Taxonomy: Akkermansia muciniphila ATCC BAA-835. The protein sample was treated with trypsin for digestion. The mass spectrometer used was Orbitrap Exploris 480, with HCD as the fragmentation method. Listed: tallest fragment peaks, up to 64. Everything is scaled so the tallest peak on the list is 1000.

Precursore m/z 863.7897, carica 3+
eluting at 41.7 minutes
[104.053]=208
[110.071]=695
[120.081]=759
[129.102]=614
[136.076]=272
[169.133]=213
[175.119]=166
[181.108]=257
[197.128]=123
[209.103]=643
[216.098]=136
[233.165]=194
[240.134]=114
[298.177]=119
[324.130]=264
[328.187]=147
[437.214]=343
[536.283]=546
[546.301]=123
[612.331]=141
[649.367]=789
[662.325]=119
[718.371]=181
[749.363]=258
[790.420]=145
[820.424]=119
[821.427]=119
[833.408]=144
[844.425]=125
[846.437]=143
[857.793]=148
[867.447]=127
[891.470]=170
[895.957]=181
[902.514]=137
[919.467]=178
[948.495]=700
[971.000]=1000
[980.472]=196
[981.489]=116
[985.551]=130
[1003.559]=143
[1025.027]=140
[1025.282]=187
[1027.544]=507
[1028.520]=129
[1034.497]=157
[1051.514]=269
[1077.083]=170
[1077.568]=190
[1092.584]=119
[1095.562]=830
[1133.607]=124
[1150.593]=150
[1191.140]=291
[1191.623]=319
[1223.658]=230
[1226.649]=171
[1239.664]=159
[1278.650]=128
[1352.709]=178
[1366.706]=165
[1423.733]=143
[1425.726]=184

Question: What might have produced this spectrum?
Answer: HADLVLPGVTYAEKFGTMINVTGR [0.99]

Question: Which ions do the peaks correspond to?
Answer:
- 971.000: y18++
- 1095.562: y10+
- 649.367: b6+
- 120.081: imm F
- 948.495: y9+
- 110.071: imm H
- 209.103: b2+
- 536.283: b5+
- 1027.544: y19++
- 437.214: b4+
- 1191.140: y22++
- 136.076: imm Y
- 324.130: b3+
- 181.108: a2+
- 1223.658: y11+
- 104.053: imm M
- 1352.709: y12+
- 1226.649: y23++
- 1077.083: y20++
- 891.470: y8+
- 175.119: y1+
- 1366.706: b13+
- 857.793: p-H2O+++
- 328.187: int(DLV)
- 790.420: y7+
- 1423.733: y13+
- 1003.559: b10+
- 612.331: y11++
- 902.514: b9+
- 985.551: b10-H2O+
- 844.425: y15++
- 1133.607: y21++
- 546.301: y5+
- 821.427: b15++

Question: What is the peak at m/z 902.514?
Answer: m/z: 902.514 | Ion: b9+ | Description: the first 9 residues (HADLVLPGV), charge 1+

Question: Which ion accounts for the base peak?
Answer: m/z: 971.000 | Ion: y18++ | Description: the last 18 residues (PGVTYAEKFGTMINVTGR), charge 2+